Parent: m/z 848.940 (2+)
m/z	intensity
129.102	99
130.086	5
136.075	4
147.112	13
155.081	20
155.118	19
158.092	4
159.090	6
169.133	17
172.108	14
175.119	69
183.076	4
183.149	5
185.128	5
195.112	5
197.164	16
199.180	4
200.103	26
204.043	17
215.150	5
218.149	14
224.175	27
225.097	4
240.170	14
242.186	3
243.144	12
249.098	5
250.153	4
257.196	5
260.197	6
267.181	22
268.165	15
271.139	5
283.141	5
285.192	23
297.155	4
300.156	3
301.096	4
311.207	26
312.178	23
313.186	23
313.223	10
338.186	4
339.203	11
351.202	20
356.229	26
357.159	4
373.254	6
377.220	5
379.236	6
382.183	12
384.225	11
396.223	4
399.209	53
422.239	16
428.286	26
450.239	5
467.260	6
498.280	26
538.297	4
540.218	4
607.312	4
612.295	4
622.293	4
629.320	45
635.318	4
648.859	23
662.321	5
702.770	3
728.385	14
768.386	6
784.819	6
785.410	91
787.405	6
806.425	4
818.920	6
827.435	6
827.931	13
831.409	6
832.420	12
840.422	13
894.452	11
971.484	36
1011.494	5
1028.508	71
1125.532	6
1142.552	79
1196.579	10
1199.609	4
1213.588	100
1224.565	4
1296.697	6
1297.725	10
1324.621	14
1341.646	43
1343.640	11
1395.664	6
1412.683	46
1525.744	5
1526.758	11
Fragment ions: y1+ +R at 175.12, y2+ +H at 312.18, y3+ +S at 399.21, y4+ +V at 498.28, y5+ +M at 629.32, y6+ +V at 728.39, y7+ +G at 785.41, y8+ +W at 971.48, y9+ +G at 1028.51, y10+ +N at 1142.55, y11+ +A at 1213.59, y12+ +Q at 1341.65, y13+ +A at 1412.68, b1+ +[Carbamyl]-K at 172.11, b2+ +L at 285.19, b3+ +A at 356.23, b11+ at 1199.61, y1-NH3+ at 158.09, y3-NH3+ at 382.18, y5-NH3+ at 612.30, y7-NH3+ at 768.39, y10-NH3+ at 1125.53, y12-NH3+ at 1324.62, y12-H2O++ at 662.32, y13-NH3+ at 1395.66, b2-H2O+ at 267.18, b2-NH3+ at 268.17, b3-NH3+ at 339.20, b4-NH3+ at 467.26, b5-NH3+ at 538.30, b8-H2O+ at 894.45, a2+ at 257.20, precursor-NH3++ at 840.42, internal LA at 185.13, internal AQ at 200.10, internal SH at 225.10, internal AQA at 271.14, internal LAQ at 313.19, internal LAQA at 384.23, Imm-W at 159.09
Suggested sequence: [Carbamyl]-KLAQANGWGVMVSHR [confident]
Modified residues: carbamylation on the N-terminus
Molecular formula: C73H117N25O20S
Monoisotopic mass: 1695.8627 Da
Bond coverage: 14 of 14
Protein: Alpha-enolase (ENO1, P06733)
Organism: Homo sapiens
Precursor neutral mass: 1695.865 Da

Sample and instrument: The sample derives from Homo sapiens. Conditions of this sample: material: lung tissue; clinical group: lung squamous cell carcinoma tumor; method: label-free LC-MS/MS, Q Exactive, basic reversed-phase fractionation; fraction: bRPLC fraction 11. The data were collected using HCD fragmentation.